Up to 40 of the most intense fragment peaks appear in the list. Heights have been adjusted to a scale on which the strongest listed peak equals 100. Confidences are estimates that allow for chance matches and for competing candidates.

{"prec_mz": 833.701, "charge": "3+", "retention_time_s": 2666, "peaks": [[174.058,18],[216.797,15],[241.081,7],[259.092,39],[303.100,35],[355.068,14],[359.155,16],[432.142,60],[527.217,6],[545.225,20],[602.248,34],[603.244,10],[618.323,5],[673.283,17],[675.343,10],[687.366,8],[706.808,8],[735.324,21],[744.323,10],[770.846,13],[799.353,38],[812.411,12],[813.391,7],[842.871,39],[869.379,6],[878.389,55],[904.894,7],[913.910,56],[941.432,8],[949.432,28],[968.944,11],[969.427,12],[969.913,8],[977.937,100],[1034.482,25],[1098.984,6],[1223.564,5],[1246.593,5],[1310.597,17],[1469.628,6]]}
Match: (ac)-MEELGAAASGAGGGGGGGEEHGGGRSNK
Confidence: 0.99
Chemical formula: C97H155N35O41S
Calculated monoisotopic mass: 2498.0840 Da
Share of listed intensity explained: 87%
Protein match: Protein diaphanous homolog 2 (Diaph2, O70566)
Taxon: Mus musculus
Neutral mass: 2498.081 Da
Ion assignments:
174.058 b1
241.081 EE-H2O internal
259.092 EE internal
303.100 b2
432.142 b3
527.217 b4-H2O
545.225 b4
602.248 b5
618.323 y6
673.283 b6
675.343 y7
706.808 y16^2+
735.324 y17^2+
744.323 b7
770.846 y18^2+
799.353 y19^2+
812.411 y8
842.871 y20^2+
869.379 y21-H2O^2+
878.389 y21^2+
904.894 y22-H2O^2+
913.910 y22^2+
949.432 y23^2+
968.944 y24-H2O^2+
969.427 y24-NH3^2+
977.937 y24^2+
1034.482 y25^2+
1098.984 y26^2+
1223.564 y13-H2O
1469.628 y17

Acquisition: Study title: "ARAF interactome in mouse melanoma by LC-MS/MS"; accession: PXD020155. This sample is of Mus musculus origin. Sample conditions: strain: NRAS-mutated mouse melanoma cells; material: cultured melanoma cells; medium: HAM F-12 with 10% fetal bovine serum; extract: anti-ARAF immunoprecipitation, on-bead tryptic digest. The digestion used trypsin. Instrument: Q Exactive HF-X (fragmentation by HCD).